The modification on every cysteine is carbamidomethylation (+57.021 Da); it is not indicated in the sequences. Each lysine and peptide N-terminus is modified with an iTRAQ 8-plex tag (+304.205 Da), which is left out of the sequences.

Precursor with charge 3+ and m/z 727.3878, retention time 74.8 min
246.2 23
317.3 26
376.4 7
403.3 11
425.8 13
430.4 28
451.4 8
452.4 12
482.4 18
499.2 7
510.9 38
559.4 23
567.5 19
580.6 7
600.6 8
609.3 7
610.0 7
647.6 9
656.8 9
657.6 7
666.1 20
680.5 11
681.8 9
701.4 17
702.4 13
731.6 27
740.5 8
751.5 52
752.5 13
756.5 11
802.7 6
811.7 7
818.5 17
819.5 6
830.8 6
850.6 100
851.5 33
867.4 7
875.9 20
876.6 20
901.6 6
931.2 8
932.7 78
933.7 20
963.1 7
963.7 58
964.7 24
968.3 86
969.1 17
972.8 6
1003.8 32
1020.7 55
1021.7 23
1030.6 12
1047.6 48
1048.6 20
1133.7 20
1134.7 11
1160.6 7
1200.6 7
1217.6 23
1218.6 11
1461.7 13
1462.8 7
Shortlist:
1) FGGGGAVLGIDNVCELAAR | 0.99
Modifications: only the fixed ones
Elemental formula: C87[13C]7H154N27[15N]O29S
Monoisotopic mass: 2179.1362 Da
Mass error: +2.4 ppm
Measured neutral mass: 2179.142 Da
Interpreted peaks:
850.6 b7
968.3 b17²⁺
932.7 b16²⁺
963.7 b8
1020.7 b9
751.5 b6
1047.6 y9
510.9 b9²⁺
851.5 b7 isotope
1003.8 b18²⁺
430.4 y4
731.6 b13²⁺
317.3 y3
964.7 b8 isotope
1021.7 b9 isotope
246.2 y2
559.4 y5
1217.6 y11
1133.7 b10
875.9 b15²⁺
666.1 y12²⁺
1048.6 y9 isotope
567.5 b10²⁺
482.4 b8²⁺
701.4 y6-H2O
818.5 y7
425.8 b7²⁺
752.5 b6 isotope
452.4 b1
1030.6 y9-NH3
1218.6 y11 isotope
1134.7 b10 isotope
680.5 b5
681.8 b12²⁺
600.6 y11-H2O²⁺
1160.6 y10
609.3 y11²⁺
811.7 b14²⁺
1200.6 y11-NH3
376.4 b6²⁺
819.5 y7 isotope
802.7 b14-H2O²⁺

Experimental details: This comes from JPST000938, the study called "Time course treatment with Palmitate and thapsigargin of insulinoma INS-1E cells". Organism: Rattus rattus. Protein cleavage by trypsin. The instrument was LTQ Orbitrap Velos, and the fragmentation method was CID. Expect fragment mass errors of up to 0.5 m/z.